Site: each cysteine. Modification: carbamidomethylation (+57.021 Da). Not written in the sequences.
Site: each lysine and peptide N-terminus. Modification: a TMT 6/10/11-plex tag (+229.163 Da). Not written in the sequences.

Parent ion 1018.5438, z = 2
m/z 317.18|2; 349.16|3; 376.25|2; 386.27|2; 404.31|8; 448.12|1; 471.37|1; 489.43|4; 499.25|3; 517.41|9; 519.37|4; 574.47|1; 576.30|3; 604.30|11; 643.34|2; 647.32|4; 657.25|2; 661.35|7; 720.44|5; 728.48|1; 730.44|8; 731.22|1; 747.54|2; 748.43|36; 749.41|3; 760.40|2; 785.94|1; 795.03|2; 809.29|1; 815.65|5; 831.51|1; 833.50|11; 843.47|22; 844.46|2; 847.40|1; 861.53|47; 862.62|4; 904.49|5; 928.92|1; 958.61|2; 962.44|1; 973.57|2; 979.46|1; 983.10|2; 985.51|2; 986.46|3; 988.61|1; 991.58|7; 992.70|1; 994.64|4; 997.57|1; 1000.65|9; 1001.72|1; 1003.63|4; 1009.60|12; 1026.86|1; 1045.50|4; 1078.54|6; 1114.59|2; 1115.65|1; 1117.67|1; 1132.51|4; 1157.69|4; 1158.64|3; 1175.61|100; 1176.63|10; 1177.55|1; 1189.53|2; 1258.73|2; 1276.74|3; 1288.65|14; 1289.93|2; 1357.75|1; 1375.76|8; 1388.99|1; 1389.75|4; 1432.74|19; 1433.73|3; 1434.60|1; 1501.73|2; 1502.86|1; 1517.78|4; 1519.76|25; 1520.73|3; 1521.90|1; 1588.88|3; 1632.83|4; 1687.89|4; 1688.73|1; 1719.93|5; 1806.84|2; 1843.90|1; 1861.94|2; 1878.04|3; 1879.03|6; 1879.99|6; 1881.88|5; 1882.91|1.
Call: SSISGSLPSSGSLQAVSSR
Match confidence: 99%
Calculated mass: 2035.0749 Da | Precursor error: -0.9 ppm | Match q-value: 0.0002 | Organism: Homo sapiens | Precursor neutral mass: 2035.073 Da | Stretches of unproven order: none
Labelled peaks:
b(1)	317.18
y(3)	349.16
b(2)	404.31
a(3)	489.43
b(3)-H2O	499.25
b(3)	517.41
y(5)	519.37
a(4)	576.30
b(4)	604.30
y(6)	647.32
b(5)	661.35
a(6)	720.44
b(6)-H2O	730.44
b(6)	748.43
b(6) isotope	749.41
y(7)	760.40
a(7)	833.50
b(7)-H2O	843.47
b(7)	861.53
b(7) isotope	862.62
y(9)	904.49
b(8)	958.61
y(10)	991.58
y(10) isotope	992.70
prec-H2O 2+	1009.60
b(9)	1045.50
y(11)	1078.54
b(10)	1132.51
y(12)-H2O	1157.69
y(12)	1175.61
y(12) isotope	1176.63
b(11)	1189.53
b(12)-H2O	1258.73
b(12)	1276.74
y(13)	1288.65
y(14)	1375.76
b(13)	1389.75
y(15)	1432.74
y(15) isotope	1433.73
b(14)	1517.78
y(16)	1519.76
y(16) isotope	1520.73
b(15)	1588.88
y(17)	1632.83
b(16)	1687.89
b(16) isotope	1688.73
y(18)	1719.93
b(18)	1861.94

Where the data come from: Species of origin: Homo sapiens. Sample details: fraction: 2. Digestion enzyme: trypsin. Instrument = Orbitrap Fusion Lumos; fragmentation = CID. Fragment masses are of low resolution, good to about 0.5 m/z.